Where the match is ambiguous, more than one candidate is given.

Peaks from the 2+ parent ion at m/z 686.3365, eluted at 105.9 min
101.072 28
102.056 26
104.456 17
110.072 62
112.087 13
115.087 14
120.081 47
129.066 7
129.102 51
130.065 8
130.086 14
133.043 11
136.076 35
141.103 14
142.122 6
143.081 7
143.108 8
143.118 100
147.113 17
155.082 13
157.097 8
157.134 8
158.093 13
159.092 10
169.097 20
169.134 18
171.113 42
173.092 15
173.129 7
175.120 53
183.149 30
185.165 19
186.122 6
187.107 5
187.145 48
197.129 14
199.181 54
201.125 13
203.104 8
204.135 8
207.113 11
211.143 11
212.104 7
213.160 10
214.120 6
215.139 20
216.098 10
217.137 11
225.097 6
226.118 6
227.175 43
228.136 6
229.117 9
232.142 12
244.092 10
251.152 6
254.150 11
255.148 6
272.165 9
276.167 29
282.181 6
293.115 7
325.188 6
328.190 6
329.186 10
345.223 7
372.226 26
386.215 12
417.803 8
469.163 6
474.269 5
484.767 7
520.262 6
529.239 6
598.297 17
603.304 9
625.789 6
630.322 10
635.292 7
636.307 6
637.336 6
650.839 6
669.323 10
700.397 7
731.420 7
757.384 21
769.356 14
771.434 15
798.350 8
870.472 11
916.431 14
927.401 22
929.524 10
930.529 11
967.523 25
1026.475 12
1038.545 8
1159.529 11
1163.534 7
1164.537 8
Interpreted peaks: imm. Q at 101.072; imm. R-NH3 at 112.087; imm. F at 120.081; y1-NH3 at 158.093; y1 at 175.120; a2 at 185.165; b2 at 213.160; y2-NH3 at 255.148; b3 at 328.190; y3 at 386.215; y5 at 598.297; b5 at 603.304; y7 at 769.356; y8 at 916.431; y9-H2O at 1026.475; y10 at 1159.529
Candidates:
1) VLDQFGNPDNPR (99%)
Theoretical neutral mass: 1370.6579 Da
Precursor mass error: +0.4 ppm
Protein: Cysteine synthase (cysM, A0ABR4RA02)
Location: 147-158
Taxon: Bordetella bronchiseptica

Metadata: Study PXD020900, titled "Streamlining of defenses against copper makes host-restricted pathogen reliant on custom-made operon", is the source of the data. The biological material was derived from Bordetella bronchiseptica. Enzymatic digestion was performed using trypsin. The measurements were made on Q Exactive.